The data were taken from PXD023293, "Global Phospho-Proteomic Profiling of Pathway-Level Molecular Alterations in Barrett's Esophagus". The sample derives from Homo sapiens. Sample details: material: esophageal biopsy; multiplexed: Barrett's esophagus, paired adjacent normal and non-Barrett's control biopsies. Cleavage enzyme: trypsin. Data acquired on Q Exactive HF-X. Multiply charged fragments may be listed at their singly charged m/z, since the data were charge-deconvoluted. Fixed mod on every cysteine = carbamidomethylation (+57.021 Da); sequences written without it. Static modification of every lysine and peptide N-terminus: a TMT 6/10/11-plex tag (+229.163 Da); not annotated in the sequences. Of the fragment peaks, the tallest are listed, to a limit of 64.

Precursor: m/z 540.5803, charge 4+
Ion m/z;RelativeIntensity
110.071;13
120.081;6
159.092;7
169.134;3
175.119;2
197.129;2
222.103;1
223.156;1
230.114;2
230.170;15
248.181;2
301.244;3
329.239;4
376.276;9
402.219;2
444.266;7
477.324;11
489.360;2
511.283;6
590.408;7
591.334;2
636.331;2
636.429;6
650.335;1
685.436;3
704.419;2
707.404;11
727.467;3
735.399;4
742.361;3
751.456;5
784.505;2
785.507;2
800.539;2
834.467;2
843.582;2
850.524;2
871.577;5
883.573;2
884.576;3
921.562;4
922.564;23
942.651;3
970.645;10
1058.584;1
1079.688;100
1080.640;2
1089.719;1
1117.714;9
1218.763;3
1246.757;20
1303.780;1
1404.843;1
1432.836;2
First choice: KVNAVFEWHITK
How sure: 98%
Monoisotopic mass: 2158.2871 Da | Mass error: +2.3 ppm | Matched intensity: 37% | Cleavages seen: 9 of 11 | Observed mass: 2158.292 Da
Assignments:
| m/z | ion |
|---|---|
| 1246.757 | b7 |
| 230.170 | tag ion |
| 110.071 | Imm-H |
| 477.324 | y2 |
| 970.645 | b5 |
| 376.276 | y1 |
| 1117.714 | b6 |
| 590.408 | y3 |
| 159.092 | Imm-W |
| 120.081 | Imm-F |
| 871.577 | b4 |
| 942.651 | a5 |
| 1218.763 | a7 |
| 727.467 | y4 |
| 843.582 | a4 |
| 800.539 | b3 |
| 1432.836 | b8 |
| 1404.843 | a8 |
| 1089.719 | a6 |